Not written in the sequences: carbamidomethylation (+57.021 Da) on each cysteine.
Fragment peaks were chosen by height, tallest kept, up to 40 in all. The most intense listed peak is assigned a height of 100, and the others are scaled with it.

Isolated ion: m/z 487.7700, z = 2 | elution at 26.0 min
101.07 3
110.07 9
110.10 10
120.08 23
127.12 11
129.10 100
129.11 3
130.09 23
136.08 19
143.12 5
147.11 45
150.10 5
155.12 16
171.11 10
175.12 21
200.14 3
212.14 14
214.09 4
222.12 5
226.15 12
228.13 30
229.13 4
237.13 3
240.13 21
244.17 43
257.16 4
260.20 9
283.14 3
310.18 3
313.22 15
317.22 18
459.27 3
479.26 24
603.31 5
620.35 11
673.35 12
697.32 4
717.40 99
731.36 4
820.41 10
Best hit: [Delta:H(2)C(2)]-KFAETQPK
Confidence: probable
Alternatives: none in contention
Mods: an acetaldehyde adduct on the N-terminus
Calculated monoisotopic mass: 973.5233 Da
Explained intensity: 54%
Backbone bonds with an ion: 5 of 7
Neutral mass: 973.525 Da
Assignments:
101.07	immonium Q
120.08	immonium F
127.12	a1
129.10	y1-H2O
130.09	y1-NH3
147.11	y1
155.12	b1
226.15	y2-H2O
228.13	y4-H2O²⁺
244.17	y2
479.26	precursor-NH3²⁺
603.31	b5
673.35	y6
731.36	b6
820.41	y7

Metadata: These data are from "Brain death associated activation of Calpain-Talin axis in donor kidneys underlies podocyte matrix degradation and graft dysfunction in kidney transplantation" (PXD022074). Species of origin: Homo sapiens. The proteins had been digested by trypsin. MS instrument: Q Exactive HF.